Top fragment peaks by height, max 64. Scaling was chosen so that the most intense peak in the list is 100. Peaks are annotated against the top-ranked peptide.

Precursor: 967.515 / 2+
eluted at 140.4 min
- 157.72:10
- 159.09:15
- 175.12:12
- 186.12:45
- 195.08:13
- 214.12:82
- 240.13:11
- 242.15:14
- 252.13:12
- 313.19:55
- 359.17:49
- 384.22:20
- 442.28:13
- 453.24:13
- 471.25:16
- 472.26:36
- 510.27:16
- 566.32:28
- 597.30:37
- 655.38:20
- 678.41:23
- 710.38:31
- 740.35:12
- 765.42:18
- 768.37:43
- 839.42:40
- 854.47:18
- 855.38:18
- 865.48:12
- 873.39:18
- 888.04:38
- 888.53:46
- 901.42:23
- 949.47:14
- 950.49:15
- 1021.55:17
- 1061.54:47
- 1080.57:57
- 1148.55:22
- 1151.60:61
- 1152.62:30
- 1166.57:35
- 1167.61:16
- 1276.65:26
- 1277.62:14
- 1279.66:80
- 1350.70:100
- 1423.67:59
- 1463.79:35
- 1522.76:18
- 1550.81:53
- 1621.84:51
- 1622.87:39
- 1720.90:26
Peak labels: 175.12 -> y_1+; 186.12 -> a_2+; 214.12 -> b_2+; 242.15 -> int LQ; 313.19 -> b_3+; 384.22 -> b_4+; 453.24 -> b_5-H2O+; 471.25 -> b_5+; 510.27 -> y_4+; 566.32 -> b_6-H2O+; 597.30 -> y_5+; 655.38 -> b_7+; 710.38 -> y_6+; 765.42 -> b_8-H2O+; 839.42 -> y_7+; 854.47 -> b_9+; 949.47 -> y_8-H2O+; 1080.57 -> y_9+; 1151.60 -> y_10+; 1279.66 -> y_11+; 1350.70 -> y_12+; 1463.79 -> y_13+; 1550.81 -> y_14+; 1621.84 -> y_15+; 1720.90 -> y_16+
Sequence: NVVASLAQALQELSTSFR (almost certain, 99%)
Mods: none
Elemental formula: C84H140N24O28
Calculated monoisotopic mass: 1933.0269 Da
Share of listed intensity explained: 56%
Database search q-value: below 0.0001
Residues whose order the peaks leave open: N1-V2, L10-Q11, T15-F17

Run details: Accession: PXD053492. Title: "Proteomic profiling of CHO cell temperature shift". The material is from Cricetulus griseus. Conditions of this sample: strain: CHO-K1 (monoclonal antibody producing); material: cells; medium: SFM-II; treatment: temperature shift to 31 °C. Protein cleavage by trypsin. Acquisition: HCD on Orbitrap Eclipse.